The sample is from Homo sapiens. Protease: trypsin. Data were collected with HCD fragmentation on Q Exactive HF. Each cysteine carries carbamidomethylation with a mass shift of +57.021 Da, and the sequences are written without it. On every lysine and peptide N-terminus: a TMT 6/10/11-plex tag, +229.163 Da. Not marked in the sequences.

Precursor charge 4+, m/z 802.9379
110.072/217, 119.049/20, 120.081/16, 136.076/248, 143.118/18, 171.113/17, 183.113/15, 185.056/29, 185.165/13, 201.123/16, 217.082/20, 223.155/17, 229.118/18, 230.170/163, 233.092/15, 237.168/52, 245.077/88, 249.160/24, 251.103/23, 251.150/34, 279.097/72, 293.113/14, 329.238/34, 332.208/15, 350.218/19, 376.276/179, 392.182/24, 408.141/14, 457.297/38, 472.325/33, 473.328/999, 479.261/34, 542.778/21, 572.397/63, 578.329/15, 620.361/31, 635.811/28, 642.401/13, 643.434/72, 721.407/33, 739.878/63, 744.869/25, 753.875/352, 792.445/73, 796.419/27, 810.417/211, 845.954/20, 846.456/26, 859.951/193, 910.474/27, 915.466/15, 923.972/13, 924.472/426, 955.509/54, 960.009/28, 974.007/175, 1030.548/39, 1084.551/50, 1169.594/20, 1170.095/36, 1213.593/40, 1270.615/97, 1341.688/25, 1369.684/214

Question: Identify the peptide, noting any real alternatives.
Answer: VQYTAYEEGVHLVEVLYDEVAVPK - firm

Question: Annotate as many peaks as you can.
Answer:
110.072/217 [immonium H], 119.049/20 [none], 120.081/16 [none], 136.076/248 [immonium Y], 143.118/18 [int. VA-CO], 171.113/17 [int. VA], 183.113/15 [none], 185.056/29 [none], 185.165/13 [none], 201.123/16 [int. VE-CO], 217.082/20 [int. DE-CO], 223.155/17 [int. HL-CO], 229.118/18 [int. VE], 230.170/163 [tag ion], 233.092/15 [none], 237.168/52 [y2^2+], 245.077/88 [int. DE], 249.160/24 [none], 251.103/23 [int. YD-CO], 251.150/34 [int. HL], 279.097/72 [int. YD], 293.113/14 [int. YE], 329.238/34 [b1], 332.208/15 [none], 350.218/19 [int. VHL], 376.276/179 [y1], 392.182/24 [int. LYD], 408.141/14 [int. YDE], 457.297/38 [b2], 472.325/33 [none], 473.328/999 [y2], 479.261/34 [int. HLVE], 542.778/21 [none], 572.397/63 [y3], 578.329/15 [none], 620.361/31 [b3], 635.811/28 [none], 642.401/13 [none], 643.434/72 [y4], 721.407/33 [b4], 739.878/63 [none], 744.869/25 [b11-H2O^2+], 753.875/352 [b11^2+], 792.445/73 [b5], 796.419/27 [none], 810.417/211 [b12^2+], 845.954/20 [none], 846.456/26 [none], 859.951/193 [b13^2+], 910.474/27 [none], 915.466/15 [b14-H2O^2+], 923.972/13 [none], 924.472/426 [b14^2+], 955.509/54 [b6], 960.009/28 [none], 974.007/175 [b15^2+], 1030.548/39 [b16^2+], 1084.551/50 [b7], 1169.594/20 [b18^2+], 1170.095/36 [b18^2+ isotope], 1213.593/40 [b8], 1270.615/97 [b9], 1341.688/25 [a10], 1369.684/214 [b10]

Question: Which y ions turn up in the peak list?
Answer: y1, y2, y3 and y4.

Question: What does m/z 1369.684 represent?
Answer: The signal at m/z 1369.684 is annotated b10: the first 10 residues (VQYTAYEEGV), charge 1+.